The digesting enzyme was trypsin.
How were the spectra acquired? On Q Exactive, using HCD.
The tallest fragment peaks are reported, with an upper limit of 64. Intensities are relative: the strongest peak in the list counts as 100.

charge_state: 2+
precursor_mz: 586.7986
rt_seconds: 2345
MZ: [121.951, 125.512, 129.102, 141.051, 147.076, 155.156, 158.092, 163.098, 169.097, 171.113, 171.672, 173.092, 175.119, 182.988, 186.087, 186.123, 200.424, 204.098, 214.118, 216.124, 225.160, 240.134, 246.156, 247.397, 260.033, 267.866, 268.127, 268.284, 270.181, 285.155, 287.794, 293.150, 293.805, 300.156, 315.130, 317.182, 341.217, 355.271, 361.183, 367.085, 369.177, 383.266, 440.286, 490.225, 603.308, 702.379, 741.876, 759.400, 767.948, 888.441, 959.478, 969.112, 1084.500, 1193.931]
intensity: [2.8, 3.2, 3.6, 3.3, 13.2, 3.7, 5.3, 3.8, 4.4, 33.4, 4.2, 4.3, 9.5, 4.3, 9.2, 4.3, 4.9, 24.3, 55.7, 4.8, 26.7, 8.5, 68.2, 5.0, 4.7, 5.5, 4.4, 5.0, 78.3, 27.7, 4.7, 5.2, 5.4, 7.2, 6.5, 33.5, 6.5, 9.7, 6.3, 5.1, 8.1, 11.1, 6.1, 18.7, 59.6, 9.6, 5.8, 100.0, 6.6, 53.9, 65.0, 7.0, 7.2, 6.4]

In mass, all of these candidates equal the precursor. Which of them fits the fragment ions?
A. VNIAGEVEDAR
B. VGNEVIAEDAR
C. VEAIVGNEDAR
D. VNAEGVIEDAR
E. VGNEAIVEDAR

D, VNAEGVIEDAR. Matched ions (b and y): 6 for A, 4 for B, 5 for C, 11 for D and 5 for E.

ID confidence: very high, 99%
Marked peaks:
m/z 158.092: y1-NH3
m/z 175.119: y1
m/z 186.087: int NA
m/z 186.123: a2
m/z 214.118: b2
m/z 246.156: y2
m/z 268.127: b3-NH3
m/z 270.181: int GVI
m/z 285.155: b3
m/z 293.150: y5-H2O++
m/z 315.130: int NAE
m/z 361.183: y3
m/z 490.225: y4
m/z 603.308: y5
m/z 702.379: y6
m/z 759.400: y7
m/z 888.441: y8
m/z 959.478: y9